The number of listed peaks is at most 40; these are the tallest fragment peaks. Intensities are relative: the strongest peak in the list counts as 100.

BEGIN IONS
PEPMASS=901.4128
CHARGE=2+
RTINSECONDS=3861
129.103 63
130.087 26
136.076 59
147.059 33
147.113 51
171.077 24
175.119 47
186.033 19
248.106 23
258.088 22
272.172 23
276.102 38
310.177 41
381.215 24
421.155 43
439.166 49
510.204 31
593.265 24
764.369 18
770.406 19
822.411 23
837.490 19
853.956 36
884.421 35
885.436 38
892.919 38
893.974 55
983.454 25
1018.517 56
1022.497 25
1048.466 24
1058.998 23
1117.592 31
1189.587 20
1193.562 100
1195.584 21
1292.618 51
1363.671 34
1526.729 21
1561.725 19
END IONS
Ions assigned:
147.11 → y1
310.18 → y2
381.22 → y3
770.41 → y6
885.44 → y7
1022.50 → y8
1193.56 → y10
1292.62 → y11
1363.67 → y12
1526.73 → y13
276.10 → b2
439.17 → b3
510.20 → b4
129.10 → y1-H2O
130.09 → y1-NH3
258.09 → b2-H2O
421.16 → b3-H2O
147.06 → a1
248.11 → a2
136.08 → immonium Y
Suggested sequence: C[Propionamide]TYAVGNHDFIEAYK
Certainty: confident, 99%
Modified residues: propionamide on C1 | Chemical formula: C81H116N20O25S | Error: -1.7 ppm | Bond coverage: 10 of 14 | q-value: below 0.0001 | From protein: PCI domain-containing protein 2 (PCID2, Q5JVF3) | Residues: 68-82 | Protein's organism: Homo sapiens | Order taken from the database: C1-T2, G6-N7, F10-E12

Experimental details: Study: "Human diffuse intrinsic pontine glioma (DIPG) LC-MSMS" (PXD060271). Species sampled: Homo sapiens. Proteins were subjected to digestion with trypsin. MS/MS on Q Exactive HF, fragmentation by HCD.